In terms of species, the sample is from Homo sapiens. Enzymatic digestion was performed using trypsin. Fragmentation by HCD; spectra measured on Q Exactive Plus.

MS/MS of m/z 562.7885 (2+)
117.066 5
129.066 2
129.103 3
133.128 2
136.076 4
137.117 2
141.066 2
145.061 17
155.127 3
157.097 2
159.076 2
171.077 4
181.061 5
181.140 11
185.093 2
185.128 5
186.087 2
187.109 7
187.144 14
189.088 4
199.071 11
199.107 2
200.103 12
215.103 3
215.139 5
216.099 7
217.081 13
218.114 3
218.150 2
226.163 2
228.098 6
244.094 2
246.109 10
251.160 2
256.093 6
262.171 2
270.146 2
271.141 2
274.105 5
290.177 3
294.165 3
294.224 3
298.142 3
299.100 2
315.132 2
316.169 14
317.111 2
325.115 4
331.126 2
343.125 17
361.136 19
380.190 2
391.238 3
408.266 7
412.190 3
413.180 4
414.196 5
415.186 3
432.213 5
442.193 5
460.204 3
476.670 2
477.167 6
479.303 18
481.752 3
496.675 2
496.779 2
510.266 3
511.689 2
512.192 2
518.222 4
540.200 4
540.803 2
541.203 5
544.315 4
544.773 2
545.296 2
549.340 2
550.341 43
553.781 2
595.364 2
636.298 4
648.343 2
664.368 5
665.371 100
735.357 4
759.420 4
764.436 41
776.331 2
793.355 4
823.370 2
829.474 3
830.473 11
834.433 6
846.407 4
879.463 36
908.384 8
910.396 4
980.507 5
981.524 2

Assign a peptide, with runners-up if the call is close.
SGTDVDAANLR[Label:13C(6)]
Estimated confidence: high, 99%

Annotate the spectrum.
181.140,y1
294.224,y2
408.266,y3
479.303,y4
550.341,y5
665.371,y6
764.436,y7
879.463,y8
980.507,y9
145.061,b2
246.109,b3
361.136,b4
460.204,b5
391.238,y3-NH3
648.343,y6-NH3
481.752,y9-H2O++
510.266,y10-H2O++
228.098,b3-H2O
343.125,b4-H2O
442.193,b5-H2O
117.066,a2
218.114,a3
553.781,p-H2O++
141.066,internal-GT-H2O
159.076,internal-GT
186.087,internal-AN
187.109,internal-DV-CO
189.088,internal-TD-CO
199.071,internal-TD-H2O
215.103,internal-DV
217.081,internal-TD
256.093,internal-GTD-H2O
274.105,internal-GTD

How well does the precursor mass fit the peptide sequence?
The calculated m/z equals 562.7855; accordingly, the error equals +5.3 ppm.